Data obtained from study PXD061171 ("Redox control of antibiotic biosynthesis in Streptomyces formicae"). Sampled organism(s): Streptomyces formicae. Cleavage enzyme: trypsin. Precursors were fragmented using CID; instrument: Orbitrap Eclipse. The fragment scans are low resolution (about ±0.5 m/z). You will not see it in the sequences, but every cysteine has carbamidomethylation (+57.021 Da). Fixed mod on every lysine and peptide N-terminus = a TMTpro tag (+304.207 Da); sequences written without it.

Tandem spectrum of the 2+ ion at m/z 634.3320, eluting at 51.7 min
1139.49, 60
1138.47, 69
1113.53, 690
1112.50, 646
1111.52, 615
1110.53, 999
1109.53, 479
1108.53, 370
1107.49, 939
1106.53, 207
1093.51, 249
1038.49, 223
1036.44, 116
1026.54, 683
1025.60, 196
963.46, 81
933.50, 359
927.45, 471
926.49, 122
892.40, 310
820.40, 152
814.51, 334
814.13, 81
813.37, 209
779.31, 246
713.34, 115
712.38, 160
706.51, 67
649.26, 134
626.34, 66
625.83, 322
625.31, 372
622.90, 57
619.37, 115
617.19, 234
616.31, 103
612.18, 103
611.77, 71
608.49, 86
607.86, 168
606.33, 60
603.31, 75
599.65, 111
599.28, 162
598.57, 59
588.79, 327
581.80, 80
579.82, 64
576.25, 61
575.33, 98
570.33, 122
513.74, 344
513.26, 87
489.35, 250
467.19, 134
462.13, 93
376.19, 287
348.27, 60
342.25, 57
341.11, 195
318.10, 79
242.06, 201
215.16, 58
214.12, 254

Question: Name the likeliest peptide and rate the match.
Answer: ALCGNLCR
Confidence: confident, 99%
Lower-ranked matches: nothing close

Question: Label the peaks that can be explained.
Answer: y2-NH3 = 318.10, a1 = 348.27, b1 = 376.19, b2 = 489.35, y5 = 619.37, precursor-H2O++ = 625.31, b3 = 649.26, b4 = 706.51, y6 = 779.31, b5 = 820.40, y7 = 892.40, b6 = 933.50, b7 = 1093.51

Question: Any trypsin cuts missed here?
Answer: No site was missed.